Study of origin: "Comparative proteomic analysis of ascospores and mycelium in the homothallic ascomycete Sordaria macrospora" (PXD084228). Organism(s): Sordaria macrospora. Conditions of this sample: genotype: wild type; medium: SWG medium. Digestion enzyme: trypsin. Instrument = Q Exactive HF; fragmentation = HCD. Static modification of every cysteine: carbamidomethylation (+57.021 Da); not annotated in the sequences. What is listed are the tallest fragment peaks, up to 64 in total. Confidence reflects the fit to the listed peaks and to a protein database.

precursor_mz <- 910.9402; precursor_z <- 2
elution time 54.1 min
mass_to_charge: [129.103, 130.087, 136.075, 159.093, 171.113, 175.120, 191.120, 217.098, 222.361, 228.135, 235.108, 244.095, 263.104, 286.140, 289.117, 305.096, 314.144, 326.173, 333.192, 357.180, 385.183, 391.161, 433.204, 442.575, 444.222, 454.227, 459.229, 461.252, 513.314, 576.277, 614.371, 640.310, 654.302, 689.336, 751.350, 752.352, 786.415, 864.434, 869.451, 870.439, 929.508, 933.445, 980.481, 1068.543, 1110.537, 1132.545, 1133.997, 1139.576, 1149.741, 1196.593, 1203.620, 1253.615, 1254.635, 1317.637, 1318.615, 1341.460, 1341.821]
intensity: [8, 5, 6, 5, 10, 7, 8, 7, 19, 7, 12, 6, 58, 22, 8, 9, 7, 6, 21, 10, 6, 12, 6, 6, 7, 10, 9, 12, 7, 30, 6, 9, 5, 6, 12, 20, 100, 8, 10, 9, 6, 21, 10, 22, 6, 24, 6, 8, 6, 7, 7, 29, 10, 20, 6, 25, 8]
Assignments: y2 at 333.192, y3 at 461.252, y4 at 576.277, y6 at 786.415, y7 at 933.445, y9 at 1132.545, y12 at 1317.637, b2 at 263.104, b4 at 433.204, b8 at 689.336, y1-H2O at 129.103, y1-NH3 at 130.087, y3-NH3 at 444.222, y7-CH4SO at 869.451, y9-CH4SO at 1068.543, a2 at 235.108, int LG at 171.113, int DQ at 244.095, int DLG at 286.140, int PLD at 326.173, int LDQ at 357.180, int PLDQ at 454.227, int PLDQW at 640.310, imm W at 159.093
Candidate: FDLGAGGAAQM(+15.99)PLDQWK
Match probability: 0.99
Mods: oxidation on M11; Precursor mass error: +5.2 ppm; Intensity explained: 59%; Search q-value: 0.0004; Protein's organism: Sordaria macrospora; Precursor neutral mass: 1819.866 Da; Stretches of unproven order: F1-D2, L3-G4, G6-A8, A9-Q10, P12-L13, W16-K17